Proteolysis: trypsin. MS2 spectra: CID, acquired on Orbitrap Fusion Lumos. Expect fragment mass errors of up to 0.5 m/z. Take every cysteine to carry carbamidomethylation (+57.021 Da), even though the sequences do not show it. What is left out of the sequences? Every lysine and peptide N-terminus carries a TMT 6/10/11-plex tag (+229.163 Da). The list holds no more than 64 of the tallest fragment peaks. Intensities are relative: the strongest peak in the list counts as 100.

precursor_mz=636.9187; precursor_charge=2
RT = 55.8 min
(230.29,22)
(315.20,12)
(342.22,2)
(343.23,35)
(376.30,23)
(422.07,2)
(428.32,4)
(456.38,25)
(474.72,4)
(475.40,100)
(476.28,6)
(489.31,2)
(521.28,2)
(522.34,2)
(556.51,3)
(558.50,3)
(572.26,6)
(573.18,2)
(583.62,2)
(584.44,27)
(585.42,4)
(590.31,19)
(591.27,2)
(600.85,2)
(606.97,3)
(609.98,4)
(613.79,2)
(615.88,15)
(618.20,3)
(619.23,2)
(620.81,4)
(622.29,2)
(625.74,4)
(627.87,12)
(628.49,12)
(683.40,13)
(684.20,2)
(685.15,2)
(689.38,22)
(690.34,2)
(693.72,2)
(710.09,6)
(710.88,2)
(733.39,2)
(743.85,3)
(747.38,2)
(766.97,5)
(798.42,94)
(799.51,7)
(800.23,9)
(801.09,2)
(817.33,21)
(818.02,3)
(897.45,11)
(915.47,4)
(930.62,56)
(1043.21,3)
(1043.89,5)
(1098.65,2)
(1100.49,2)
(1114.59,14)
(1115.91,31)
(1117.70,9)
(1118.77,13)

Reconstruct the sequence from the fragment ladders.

The uncharged mass of the precursor at m/z 636.9187 (2+) is 1271.823 Da.

y series | from C-terminus | start H2O + H+ (19.018):
y1 376.30: +357.28 = K(+229.16)
y2 475.40: +99.10 = V
y3 590.31: +114.91 = D
y4 689.38: +99.07 = V
y5 817.33: +127.95 = Q
y6 930.62: +113.29 = L/I
Last y ion to MH+: 342.21 = L/I with the terminal +229.16

The b ladder begins at 1.007 (a proton) and is read from the N-terminus:
b1 343.23: +342.22 = L/I with the terminal +229.16
b2 456.38: +113.15 = L/I
b3 584.44: +128.06 = Q
b4 683.40: +98.96 = V
b5 798.42: +115.02 = D
b6 897.45: +99.03 = V
From the last b ion to the whole peptide (MH+, less water): 357.37 = K(+229.16)

Sequence matched: ILQVDVK (theoretical mass 1271.822 Da). These steps cannot tell L from I.

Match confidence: secure, 99%
Labelled peaks: 315.20 is a1, 343.23 is b1, 376.30 is y1, 428.32 is a2, 456.38 is b2, 475.40 is y2, 476.28 is y2+i, 556.51 is a3, 572.26 is y3-H2O, 573.18 is y3-H2O+i, 584.44 is b3, 585.42 is b3+i, 590.31 is y3, 591.27 is y3+i, 627.87 is p-H2O(2+), 683.40 is b4, 689.38 is y4, 690.34 is y4+i, 798.42 is b5, 817.33 is y5, 897.45 is b6, 930.62 is y6